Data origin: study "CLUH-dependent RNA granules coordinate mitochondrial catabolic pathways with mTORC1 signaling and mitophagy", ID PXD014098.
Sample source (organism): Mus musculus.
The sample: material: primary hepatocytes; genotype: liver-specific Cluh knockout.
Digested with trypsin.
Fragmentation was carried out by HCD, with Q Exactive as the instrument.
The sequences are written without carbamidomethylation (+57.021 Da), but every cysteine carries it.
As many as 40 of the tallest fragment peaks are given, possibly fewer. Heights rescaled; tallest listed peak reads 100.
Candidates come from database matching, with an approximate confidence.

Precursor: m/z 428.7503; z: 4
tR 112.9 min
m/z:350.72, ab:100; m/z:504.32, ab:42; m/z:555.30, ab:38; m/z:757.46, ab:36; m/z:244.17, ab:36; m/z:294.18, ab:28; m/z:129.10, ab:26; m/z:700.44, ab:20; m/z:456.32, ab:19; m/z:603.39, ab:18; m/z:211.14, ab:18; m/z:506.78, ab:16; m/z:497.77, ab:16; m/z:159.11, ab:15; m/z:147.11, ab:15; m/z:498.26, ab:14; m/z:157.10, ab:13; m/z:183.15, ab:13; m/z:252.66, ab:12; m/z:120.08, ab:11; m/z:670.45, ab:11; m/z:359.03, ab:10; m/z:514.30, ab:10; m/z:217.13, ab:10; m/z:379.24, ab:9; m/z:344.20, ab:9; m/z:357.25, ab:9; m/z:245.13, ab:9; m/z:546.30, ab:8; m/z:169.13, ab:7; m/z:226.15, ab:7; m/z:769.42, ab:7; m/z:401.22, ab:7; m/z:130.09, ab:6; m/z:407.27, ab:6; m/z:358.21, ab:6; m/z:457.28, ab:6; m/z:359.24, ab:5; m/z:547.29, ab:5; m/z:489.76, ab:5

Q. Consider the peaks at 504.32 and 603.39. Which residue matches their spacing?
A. Subtraction gives 99.07, which matches the residue mass of valine (V) (99.07).

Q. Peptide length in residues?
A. Residue count: 14.

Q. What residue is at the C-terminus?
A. Lysine, i.e. K.

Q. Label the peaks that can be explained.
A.
y1 147.11
y2 294.18
y3 407.27
y4 504.32
y4(2+) 252.66
y5 603.39
y6 700.44
y6(2+) 350.72
y10(3+) 401.22
b6 769.42
b8(2+) 506.78
b9(2+) 555.30
y1-H2O 129.10
y1-NH3 130.09
b8-H2O(2+) 497.77
b8-NH3(2+) 498.26
b9-H2O(2+) 546.30
internal PL-CO 183.15
internal PL 211.14
internal PLF 358.21
internal VPLF 457.28
imm F 120.08

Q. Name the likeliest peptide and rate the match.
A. QRLLEEKDPVPLFK (confidence 0.99)

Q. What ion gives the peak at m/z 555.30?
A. You are looking at b9(2+) at m/z 555.30, which corresponds to the first 9 residues (QRLLEEKDP), charge 2+.

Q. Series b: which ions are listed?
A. b6, b8 and b9.

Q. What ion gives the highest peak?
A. m/z: 350.72 | Ion: y6(2+) | Description: the last 6 residues (PVPLFK), charge 2+

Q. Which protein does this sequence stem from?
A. Large ribosomal subunit protein bL28m (Mrpl28, Q9D1B9), residues 215 to 228.